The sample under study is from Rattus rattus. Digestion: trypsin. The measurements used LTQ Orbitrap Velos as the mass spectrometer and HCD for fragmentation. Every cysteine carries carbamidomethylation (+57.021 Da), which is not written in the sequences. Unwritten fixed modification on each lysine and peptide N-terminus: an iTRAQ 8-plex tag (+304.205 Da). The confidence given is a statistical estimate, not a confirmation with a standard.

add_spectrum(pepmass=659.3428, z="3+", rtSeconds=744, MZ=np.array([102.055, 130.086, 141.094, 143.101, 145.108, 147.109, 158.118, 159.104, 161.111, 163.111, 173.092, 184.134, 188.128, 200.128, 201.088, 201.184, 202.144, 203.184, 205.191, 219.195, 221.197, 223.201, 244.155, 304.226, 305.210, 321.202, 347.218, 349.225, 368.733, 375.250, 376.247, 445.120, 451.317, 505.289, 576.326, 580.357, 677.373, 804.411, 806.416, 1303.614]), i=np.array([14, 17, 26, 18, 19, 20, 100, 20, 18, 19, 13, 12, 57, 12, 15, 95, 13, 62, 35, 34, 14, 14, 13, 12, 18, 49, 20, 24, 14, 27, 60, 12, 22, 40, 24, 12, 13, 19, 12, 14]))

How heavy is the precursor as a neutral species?
From (m/z − 1.00728) × 3 we get 1975.007 Da.

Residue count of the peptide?
Residue count: 12.

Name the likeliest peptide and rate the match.
AEATESAM[+15.9949]EREK
Confidence in the match: confident, 99%

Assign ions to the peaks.
b1 376.25 | b2 505.29 | b3 576.33 | y1 451.32 | intact tag 305.21 | y3^2 368.73 | imm(E) 102.06 | b4 677.37 | b5 806.42 | y2 580.36

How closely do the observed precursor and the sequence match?
From the calculated m/z, 659.3453, an error of -3.8 ppm follows.